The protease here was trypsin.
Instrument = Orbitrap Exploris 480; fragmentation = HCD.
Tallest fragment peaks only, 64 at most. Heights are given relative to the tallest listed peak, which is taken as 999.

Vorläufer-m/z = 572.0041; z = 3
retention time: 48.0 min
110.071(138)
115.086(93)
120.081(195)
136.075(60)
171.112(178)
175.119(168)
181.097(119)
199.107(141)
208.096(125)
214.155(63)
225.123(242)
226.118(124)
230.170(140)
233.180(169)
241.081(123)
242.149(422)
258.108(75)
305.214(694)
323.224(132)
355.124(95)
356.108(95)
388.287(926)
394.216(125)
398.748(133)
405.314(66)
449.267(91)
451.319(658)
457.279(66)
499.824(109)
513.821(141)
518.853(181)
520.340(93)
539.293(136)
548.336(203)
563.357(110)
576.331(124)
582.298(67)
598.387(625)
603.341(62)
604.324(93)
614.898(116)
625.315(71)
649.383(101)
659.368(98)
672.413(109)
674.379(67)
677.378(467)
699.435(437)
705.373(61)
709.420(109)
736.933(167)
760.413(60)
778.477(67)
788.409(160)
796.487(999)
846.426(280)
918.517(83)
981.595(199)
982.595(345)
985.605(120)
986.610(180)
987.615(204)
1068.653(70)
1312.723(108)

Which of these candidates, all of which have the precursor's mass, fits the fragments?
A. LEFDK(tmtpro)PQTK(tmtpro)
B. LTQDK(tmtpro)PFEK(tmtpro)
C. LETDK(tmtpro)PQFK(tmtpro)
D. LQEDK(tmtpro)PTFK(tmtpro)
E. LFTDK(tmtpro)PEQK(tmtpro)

Answer: D
Compare the matched b and y ions: 1 for A, 1 for B, 2 for C, 10 for D and 1 for E.

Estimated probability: 99%
Assigned peaks: 120.081 = imm F, 214.155 = a2, 225.123 = b2-NH3, 242.149 = b2, 305.214 = tag ion, 398.748 = y4 2+, 451.319 = y1, 598.387 = y2, 614.898 = y5 2+, 659.368 = int EDK(tmtpro)-H2O, 672.413 = y6 2+, 677.378 = int EDK(tmtpro), 699.435 = y3, 736.933 = y7 2+, 778.477 = y4-H2O, 796.487 = y4, 918.517 = b5